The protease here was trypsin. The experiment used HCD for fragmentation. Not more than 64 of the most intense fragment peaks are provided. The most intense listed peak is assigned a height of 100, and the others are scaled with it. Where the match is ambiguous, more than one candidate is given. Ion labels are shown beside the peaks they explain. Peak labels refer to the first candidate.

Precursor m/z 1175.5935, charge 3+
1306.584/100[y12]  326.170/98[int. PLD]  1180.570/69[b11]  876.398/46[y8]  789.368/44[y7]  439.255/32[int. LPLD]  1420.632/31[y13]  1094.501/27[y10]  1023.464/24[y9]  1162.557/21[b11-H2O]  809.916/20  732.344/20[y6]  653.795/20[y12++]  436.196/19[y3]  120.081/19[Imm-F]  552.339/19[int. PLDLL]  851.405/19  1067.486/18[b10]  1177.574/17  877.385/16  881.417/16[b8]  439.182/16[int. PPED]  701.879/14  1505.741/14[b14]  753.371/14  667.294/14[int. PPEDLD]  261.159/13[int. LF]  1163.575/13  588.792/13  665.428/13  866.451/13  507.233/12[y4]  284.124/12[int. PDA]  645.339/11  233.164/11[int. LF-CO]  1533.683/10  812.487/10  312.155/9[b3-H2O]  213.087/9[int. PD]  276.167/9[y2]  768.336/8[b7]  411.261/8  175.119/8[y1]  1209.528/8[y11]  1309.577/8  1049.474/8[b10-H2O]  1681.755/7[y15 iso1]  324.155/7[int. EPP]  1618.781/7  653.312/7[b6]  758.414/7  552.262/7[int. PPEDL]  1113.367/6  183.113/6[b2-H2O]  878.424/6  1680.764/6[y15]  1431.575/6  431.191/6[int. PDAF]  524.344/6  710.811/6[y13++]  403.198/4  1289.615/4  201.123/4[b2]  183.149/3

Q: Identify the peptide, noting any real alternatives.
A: {"LSEPPEDLDALPLDLLLFLNPDAFSGPQAC(cam)TR": "secure, 99%"}

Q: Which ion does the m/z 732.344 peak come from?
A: That peak, m/z 732.344, is y6: the last 6 residues (PQACTR), charge 1+.

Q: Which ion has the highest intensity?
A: You are looking at y12 at m/z 1306.584, which corresponds to the last 12 residues (PDAFSGPQACTR), charge 1+.

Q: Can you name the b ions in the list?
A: b2, b6, b7, b8, b10, b11 and b14.

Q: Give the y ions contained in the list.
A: y1, y2, y3, y4, y6, y7, y8, y9, y10, y11, y12, y13 and y15.